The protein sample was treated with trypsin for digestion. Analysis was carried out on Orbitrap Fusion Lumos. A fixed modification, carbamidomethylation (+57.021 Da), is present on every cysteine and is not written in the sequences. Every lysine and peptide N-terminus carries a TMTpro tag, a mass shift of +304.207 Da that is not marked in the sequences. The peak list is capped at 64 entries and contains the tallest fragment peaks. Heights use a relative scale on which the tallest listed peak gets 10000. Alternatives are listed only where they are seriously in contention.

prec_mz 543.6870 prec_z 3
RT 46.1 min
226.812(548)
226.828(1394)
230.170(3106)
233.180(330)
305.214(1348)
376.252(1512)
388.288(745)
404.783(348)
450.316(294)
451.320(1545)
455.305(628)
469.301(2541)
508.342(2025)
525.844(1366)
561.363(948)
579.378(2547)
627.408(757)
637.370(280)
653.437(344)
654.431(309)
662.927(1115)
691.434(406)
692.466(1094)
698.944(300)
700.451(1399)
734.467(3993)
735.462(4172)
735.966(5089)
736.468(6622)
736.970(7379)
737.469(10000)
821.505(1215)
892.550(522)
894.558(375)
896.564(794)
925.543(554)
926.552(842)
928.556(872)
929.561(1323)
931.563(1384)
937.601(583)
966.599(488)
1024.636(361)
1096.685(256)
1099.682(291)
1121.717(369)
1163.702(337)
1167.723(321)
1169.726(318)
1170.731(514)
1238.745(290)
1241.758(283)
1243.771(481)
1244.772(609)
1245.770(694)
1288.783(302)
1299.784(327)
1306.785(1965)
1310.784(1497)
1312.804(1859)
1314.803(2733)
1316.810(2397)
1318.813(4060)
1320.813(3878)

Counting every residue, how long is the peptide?
The peptide has 7 residues.

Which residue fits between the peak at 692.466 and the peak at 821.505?
With a residue mass of 129.043, glutamate (E) matches the gap of 129.039.

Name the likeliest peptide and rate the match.
AKEIAGK, probability 0.99

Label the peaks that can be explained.
cleaved tag	305.214
b1+	376.252
b2++	404.783
y1+	451.320
b3++	469.301
y2+	508.342
b4++	525.844
b5++	561.363
y3+	579.378
y6++	627.408
y4+	692.466
y5+	821.505
b3+	937.601
b5+	1121.717